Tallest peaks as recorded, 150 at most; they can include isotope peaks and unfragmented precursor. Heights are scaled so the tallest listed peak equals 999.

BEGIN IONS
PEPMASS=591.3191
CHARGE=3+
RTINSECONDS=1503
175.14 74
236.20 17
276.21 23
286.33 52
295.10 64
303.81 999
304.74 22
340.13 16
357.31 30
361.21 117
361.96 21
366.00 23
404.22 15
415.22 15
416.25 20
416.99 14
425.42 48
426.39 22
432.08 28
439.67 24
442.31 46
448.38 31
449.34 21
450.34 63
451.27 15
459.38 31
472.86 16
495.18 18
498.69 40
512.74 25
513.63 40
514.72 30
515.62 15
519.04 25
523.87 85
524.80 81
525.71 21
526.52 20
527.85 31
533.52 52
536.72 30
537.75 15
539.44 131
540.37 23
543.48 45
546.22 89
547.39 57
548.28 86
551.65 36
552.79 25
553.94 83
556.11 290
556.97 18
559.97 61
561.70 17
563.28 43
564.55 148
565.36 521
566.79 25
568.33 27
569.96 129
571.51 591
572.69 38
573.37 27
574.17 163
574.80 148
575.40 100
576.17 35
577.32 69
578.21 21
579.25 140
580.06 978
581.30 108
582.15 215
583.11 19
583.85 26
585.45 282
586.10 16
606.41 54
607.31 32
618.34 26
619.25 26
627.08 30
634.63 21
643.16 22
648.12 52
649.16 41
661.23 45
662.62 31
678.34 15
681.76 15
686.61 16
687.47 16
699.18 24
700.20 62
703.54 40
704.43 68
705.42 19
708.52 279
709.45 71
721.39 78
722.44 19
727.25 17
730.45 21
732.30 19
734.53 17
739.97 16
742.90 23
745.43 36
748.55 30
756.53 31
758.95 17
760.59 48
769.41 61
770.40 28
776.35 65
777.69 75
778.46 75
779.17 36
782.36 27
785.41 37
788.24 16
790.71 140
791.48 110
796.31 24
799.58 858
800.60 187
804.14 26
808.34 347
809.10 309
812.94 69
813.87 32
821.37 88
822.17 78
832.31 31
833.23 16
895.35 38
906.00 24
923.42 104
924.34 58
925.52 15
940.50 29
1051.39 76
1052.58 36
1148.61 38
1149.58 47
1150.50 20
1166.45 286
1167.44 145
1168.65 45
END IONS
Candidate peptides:
  LSRYQQFKDFQRR | 0.99
Modified residues: none
Error: +4.3 ppm
Precursor neutral mass: 1770.935 Da
Residues the ladder does not order: L1-R3, Y4-Q6, Q11-R12
Matched peaks:
mz,ion
175.14,y1
303.81,y4++
357.31,b3
361.21,y5++
459.38,y3
553.94,y12+++ or y8-H2O++
574.80,b9-H2O++
585.45,precursor-H2O+++
606.41,y4
708.52,y10++
776.35,b6
799.58,b12++
923.42,b7
924.34,b7 isotope
1166.45,b9
1167.44,b9 isotope

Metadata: This one is from Homo sapiens. The sample: material: cultured cells; health: colorectal cancer; mixed cell lines: SW480 (non-metastatic) and SW620 (metastatic). The peptides result from digestion with trypsin. Spectra from LTQ Orbitrap Velos. Fragment masses are of low resolution, good to about 0.5 m/z.